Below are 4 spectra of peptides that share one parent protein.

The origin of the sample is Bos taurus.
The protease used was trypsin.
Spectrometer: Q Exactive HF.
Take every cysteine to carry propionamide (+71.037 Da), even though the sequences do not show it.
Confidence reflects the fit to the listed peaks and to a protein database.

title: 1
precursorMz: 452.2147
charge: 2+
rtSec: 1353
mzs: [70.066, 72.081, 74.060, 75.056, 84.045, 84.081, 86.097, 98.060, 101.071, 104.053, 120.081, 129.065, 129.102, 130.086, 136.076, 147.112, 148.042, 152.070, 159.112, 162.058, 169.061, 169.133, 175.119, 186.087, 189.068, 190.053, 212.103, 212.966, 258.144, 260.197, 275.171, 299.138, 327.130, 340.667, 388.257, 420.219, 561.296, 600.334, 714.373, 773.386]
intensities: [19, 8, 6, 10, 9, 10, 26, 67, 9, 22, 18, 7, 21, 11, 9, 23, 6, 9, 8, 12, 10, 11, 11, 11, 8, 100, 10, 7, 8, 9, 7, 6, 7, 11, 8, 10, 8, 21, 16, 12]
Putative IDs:
- (ac)-M(ox)NPDLQK | 0.99
Assigned peaks:
ion	m/z
P immonium	70.066
Q-NH3 immonium	84.045
K-NH3 immonium	84.081
L/I immonium	86.097
Q immonium	101.071
M immonium	104.053
y1-H2O	129.102
y1-NH3	130.086
y1	147.112
a1	162.058
b1	190.053
internal-NP	212.103
y2-NH3	258.144
y2	275.171
internal-NPD	327.130
y3	388.257
p-CH4SO++	420.219
y5	600.334
y6	714.373

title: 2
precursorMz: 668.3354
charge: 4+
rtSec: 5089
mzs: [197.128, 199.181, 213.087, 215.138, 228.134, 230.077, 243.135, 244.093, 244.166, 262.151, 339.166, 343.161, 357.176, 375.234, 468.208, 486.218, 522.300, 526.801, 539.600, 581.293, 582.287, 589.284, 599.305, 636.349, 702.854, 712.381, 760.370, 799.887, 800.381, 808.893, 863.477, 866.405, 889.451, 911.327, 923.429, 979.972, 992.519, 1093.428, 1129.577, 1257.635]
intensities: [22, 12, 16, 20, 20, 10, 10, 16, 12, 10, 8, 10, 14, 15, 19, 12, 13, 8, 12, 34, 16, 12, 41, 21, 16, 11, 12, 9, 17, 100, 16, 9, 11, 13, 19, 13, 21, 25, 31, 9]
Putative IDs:
- EIENLILNDPDFQHENLNFLSR | 0.98
Assigned peaks:
ion	m/z
internal-DP	213.087
a2	215.138
internal-NL	228.134
internal-ND	230.077
b2	243.135
internal-EN	244.093
y2	262.151
internal-IEN-H2O	339.166
internal-LND	343.161
internal-IEN	357.176
y3	375.234
b4-H2O	468.208
b4	486.218
y4	522.300
y13+++	539.600
b5-H2O	581.293
b5	599.305
y5	636.349
y11++	702.854
b6	712.381
y12++	760.370
y13-H2O++	799.887
y13-NH3++	800.381
y13++	808.893
y7	863.477
y14++	866.405
y15++	923.429
y16++	979.972
y8	992.519
y9	1129.577
y10	1257.635

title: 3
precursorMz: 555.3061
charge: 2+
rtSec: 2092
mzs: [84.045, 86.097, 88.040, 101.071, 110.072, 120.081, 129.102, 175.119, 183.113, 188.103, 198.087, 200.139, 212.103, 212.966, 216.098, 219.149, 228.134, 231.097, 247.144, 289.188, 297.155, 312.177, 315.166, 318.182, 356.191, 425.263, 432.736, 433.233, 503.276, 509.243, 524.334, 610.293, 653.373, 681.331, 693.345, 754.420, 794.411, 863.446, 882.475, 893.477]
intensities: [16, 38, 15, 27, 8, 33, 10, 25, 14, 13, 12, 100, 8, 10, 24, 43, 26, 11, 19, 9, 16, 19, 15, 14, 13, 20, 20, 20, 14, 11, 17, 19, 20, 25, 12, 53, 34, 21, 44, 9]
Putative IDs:
- NLQTEVIHR | 0.99
Assigned peaks:
ion	m/z
E-H2O immonium	84.045
L/I immonium	86.097
Q immonium	101.071
H immonium	110.072
y1	175.119
a2	200.139
b2	228.134
internal-TE	231.097
y2	312.177
y5-H2O++	318.182
b3	356.191
y3	425.263
y7-H2O++	432.736
y7-NH3++	433.233
y4	524.334
y5	653.373
y6	754.420
y7	882.475
Further peaks fit a co-eluting peptide: NTVIATGGYGR, charge 2, m/z 554.79; its peaks: b2 216.098, b3 315.166, y5 509.243, y6 610.293, y7 681.331, y8 794.411

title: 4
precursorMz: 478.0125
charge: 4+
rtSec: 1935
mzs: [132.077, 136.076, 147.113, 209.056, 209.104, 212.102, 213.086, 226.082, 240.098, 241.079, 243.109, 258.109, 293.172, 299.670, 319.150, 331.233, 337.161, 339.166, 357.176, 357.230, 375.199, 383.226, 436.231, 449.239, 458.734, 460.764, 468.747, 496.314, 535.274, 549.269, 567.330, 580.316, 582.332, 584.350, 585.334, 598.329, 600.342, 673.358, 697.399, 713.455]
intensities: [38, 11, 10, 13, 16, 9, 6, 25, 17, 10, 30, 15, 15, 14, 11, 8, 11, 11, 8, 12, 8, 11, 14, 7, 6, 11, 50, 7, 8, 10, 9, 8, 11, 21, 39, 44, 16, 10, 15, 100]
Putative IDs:
- HAQVKPDGTYVKPLNNK | 0.99
Assigned peaks:
ion	m/z
Y immonium	136.076
y1	147.113
b2	209.104
y5++	293.172
b3-H2O	319.150
b3	337.161
y3	375.199
b4	436.231
y12+++	449.239
b9-H2O++	458.734
b10++	549.269
y5	585.334
y12++	673.358

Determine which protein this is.
Peroxisomal acyl-coenzyme A oxidase 1 (ACOX1, Q3SZP5).

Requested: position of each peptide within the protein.
MNPDLQK (1-7), EIENLILNDPDFQHENLNFLSR (35-56), HAQVKPDGTYVKPLNNK (256-272), NLQTEVIHR (501-509).

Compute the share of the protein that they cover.
The peptides cover 55 of the 660 residues, i.e. 8%.